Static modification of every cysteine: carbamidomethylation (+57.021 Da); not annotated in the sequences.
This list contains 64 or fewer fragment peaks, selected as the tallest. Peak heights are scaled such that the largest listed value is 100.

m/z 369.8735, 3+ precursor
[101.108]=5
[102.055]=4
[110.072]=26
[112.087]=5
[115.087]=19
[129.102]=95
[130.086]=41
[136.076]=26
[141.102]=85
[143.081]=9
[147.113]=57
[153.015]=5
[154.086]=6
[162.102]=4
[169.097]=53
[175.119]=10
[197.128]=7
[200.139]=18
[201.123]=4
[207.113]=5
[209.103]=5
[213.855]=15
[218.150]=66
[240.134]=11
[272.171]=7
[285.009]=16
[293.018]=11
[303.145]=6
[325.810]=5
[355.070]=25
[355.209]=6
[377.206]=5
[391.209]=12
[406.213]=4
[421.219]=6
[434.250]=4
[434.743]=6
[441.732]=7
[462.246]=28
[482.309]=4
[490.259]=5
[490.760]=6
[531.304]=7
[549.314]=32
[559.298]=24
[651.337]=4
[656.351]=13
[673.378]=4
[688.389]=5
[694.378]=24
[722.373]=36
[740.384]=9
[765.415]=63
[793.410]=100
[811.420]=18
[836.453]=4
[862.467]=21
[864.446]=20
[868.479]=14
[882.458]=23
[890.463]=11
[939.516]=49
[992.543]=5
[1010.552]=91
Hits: {"PAAYRPPHAK": "99%"}
Calculated mass: 1106.5985 Da
Precursor error: +0.1 ppm
Matched intensity: 65%
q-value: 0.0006
Fragment annotation: imm K at 101.108, imm H at 110.072, imm R-17 at 112.087, internal-AA-28 at 115.087, y1-18 at 129.102, y1-17 at 130.086, imm Y at 136.076, a2 at 141.102, internal-AA at 143.081, y1 at 147.113, b2 at 169.097, y2-18 at 200.139, y2-17 at 201.123, internal-HA at 209.103, y2 at 218.150, b3 at 240.134, y3 at 355.209, b7^2+ at 377.206, internal-AYR at 391.209, y4-18 at 434.250, y7^2+ at 434.743, internal-AAYR at 462.246, a5 at 531.304, y5 at 549.314, b5 at 559.298, b6 at 656.351, y6-17 at 688.389, a8 at 862.467, y7 at 868.479, b8 at 890.463, y8 at 939.516, y9 at 1010.552

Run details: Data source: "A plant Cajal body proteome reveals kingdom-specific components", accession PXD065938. The biological material was derived from Nicotiana benthamiana. Sample conditions: material: leaf; extract: streptavidin-enriched biotinylated proteins; treatment: biotin labelling; method: Q Exactive HF, top7; pooled peak list. The digesting enzyme was trypsin. Fragment m/z values are singly charged equivalents where a charge could be assigned, and as recorded otherwise.